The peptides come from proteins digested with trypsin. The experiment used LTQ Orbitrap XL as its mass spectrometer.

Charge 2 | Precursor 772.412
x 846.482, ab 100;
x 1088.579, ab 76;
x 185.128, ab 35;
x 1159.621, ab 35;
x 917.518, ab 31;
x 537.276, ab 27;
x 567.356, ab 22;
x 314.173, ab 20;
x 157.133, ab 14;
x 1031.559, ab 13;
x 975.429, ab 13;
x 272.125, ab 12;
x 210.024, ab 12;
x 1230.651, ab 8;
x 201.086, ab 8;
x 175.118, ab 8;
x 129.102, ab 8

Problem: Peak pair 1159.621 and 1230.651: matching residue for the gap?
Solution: Measured gap 71.030 versus residue mass 71.037: a match to alanine (A).

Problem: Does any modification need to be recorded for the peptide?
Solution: No.

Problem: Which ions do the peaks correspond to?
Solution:
175.118: y1
537.276: y4
846.482: y7
917.518: y8
1031.559: y9
1088.579: y10
1159.621: y11
1230.651: y12
185.128: b2
314.173: b3
157.133: a2
201.086: internal AE
272.125: internal AEA

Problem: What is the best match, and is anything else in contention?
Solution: LAEAAGNAPLVSFQR 99%

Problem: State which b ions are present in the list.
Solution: b2 and b3.